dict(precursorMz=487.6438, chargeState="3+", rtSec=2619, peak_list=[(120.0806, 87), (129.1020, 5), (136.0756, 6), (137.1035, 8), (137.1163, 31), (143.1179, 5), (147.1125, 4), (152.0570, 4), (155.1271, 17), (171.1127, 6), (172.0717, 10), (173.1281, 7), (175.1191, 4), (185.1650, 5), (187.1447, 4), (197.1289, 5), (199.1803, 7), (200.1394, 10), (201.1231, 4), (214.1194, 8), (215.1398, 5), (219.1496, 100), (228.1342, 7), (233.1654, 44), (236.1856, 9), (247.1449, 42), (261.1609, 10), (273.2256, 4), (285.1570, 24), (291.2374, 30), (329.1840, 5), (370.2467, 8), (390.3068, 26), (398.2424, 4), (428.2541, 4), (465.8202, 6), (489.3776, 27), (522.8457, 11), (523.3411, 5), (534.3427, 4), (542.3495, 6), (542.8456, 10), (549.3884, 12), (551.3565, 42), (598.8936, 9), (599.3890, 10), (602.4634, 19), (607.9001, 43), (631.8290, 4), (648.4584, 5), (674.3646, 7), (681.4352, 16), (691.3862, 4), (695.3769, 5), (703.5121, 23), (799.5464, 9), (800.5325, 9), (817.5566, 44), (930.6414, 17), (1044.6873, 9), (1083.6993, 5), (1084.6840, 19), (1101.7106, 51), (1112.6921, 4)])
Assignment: VFIGNLNTLVVK[+8.0142]K[+8.0142]
Match confidence: 99%
Elemental formula: C56[13C]12H117N13[15N]4O17; Calculated mass: 1459.9097 Da; Precursor error: -0.1 ppm; Share of listed intensity explained: 87%; Bonds covered: 12 of 12; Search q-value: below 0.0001; Neutral mass: 1459.910 Da; Order taken from the database: none
Ion assignments: immonium F = 120.0806, y1-H2O = 137.1163, internal IG-CO = 143.1179, y1 = 155.1271, internal IG = 171.1127, internal GN = 172.0717, y3-NH3++ = 187.1447, internal TL-H2O = 197.1289, internal NL-CO = 200.1394, internal TL = 215.1398, a2 = 219.1496, internal NL = 228.1342, internal FI-CO = 233.1654, internal VK[+8.0142] = 236.1856, b2 = 247.1449, internal FI = 261.1609, internal IGN = 285.1570, y2 = 291.2374, internal LNT = 329.1840, y3 = 390.3068, internal IGNL = 398.2424, internal NTLV = 428.2541, y8++ = 465.8202, y4 = 489.3776, y9++ = 522.8457, y10-H2O++ = 542.3495, y10-NH3++ = 542.8456, y10++ = 551.3565, y11-H2O++ = 598.8936, y11-NH3++ = 599.3890, y5 = 602.4634, y11++ = 607.9001, y12++ = 681.4352, y6 = 703.5121, y7-H2O = 799.5464, y7-NH3 = 800.5325, y7 = 817.5566, y8 = 930.6414, y9 = 1044.6873, y10-H2O = 1083.6993, y10-NH3 = 1084.6840, y10 = 1101.7106

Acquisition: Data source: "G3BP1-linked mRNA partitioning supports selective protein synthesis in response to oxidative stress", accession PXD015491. Sample organism: Homo sapiens. Sample details: strain: PC-3; material: cells; extract: streptavidin pull-down of APEX-biotinylated proteins; silac mix: light empty-vector APEX control and heavy APEX-G3BP1. The sample was digested using trypsin. How were the spectra acquired? On Orbitrap Fusion Lumos, using HCD.